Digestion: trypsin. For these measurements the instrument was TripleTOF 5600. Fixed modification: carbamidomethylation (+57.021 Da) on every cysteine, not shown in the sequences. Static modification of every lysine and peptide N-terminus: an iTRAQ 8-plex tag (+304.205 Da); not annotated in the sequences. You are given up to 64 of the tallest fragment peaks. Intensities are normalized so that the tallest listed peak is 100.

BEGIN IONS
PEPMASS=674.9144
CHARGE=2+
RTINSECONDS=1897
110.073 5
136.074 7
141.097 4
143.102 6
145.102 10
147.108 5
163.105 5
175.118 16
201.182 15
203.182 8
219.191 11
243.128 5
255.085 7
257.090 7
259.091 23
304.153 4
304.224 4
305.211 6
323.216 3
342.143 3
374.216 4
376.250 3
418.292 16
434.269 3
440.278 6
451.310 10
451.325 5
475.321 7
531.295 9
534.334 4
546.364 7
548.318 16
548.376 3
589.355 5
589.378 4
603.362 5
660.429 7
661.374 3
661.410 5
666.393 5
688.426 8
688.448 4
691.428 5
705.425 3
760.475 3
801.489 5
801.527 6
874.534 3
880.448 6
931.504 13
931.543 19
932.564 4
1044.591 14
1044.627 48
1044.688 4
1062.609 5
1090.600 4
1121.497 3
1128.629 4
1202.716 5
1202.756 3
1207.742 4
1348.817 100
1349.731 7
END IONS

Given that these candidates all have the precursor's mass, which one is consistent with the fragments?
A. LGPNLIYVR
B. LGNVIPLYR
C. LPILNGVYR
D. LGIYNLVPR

Final answer: B, LGNVIPLYR.

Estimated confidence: firm, 99%
Interpreted peaks: {"136.074": "Y immonium", "175.118": "y1", "305.211": "cleaved tag", "418.292": "b1", "475.321": "b2", "531.295": "y4-NH3", "548.318": "y4", "589.355": "b3", "661.410": "y5", "666.393": "precursor-NH3++", "688.426": "b4", "760.475": "y6", "801.527": "b5", "931.543": "y8"}